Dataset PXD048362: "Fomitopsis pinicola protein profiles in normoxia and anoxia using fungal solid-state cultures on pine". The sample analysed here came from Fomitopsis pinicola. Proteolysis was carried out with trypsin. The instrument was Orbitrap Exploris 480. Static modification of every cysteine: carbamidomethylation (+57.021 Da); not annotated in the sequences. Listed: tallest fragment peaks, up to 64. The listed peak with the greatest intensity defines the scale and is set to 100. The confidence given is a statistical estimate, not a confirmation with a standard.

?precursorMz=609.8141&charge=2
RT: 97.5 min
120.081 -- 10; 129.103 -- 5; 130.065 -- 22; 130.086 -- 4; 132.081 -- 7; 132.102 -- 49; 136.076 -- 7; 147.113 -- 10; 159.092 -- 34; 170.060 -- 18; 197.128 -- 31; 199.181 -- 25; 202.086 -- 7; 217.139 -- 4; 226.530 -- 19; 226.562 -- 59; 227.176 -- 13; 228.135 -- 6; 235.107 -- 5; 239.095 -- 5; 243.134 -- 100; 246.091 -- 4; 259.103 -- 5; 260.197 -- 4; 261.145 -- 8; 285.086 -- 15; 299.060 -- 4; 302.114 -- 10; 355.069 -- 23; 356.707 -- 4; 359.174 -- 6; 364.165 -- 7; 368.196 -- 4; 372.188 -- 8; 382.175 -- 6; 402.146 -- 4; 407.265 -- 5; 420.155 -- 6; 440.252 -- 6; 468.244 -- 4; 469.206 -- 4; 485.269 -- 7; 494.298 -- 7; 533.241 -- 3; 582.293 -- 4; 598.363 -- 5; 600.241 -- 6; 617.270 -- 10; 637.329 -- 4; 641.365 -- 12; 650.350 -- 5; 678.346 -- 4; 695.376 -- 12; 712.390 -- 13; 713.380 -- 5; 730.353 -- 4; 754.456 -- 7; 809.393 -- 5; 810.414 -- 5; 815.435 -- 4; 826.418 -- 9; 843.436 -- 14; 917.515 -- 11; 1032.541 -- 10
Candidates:
  WDYIFSFIK [0.99]
Mods: none; Elemental formula: C63H83N11O14; Calculated mass: 1217.6121 Da; Cleavages seen: 8 of 8; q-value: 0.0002; Precursor neutral mass: 1217.614 Da
Assigned peaks:
147.11: y1+
260.20: y2+
407.27: y3+
494.30: y4+
641.37: y5+
754.46: y6+
917.52: y7+
1032.54: y8+
302.11: b2+
129.10: y1-H2O+
130.09: y1-NH3+
120.08: imm(F)
136.08: imm(Y)
159.09: imm(W)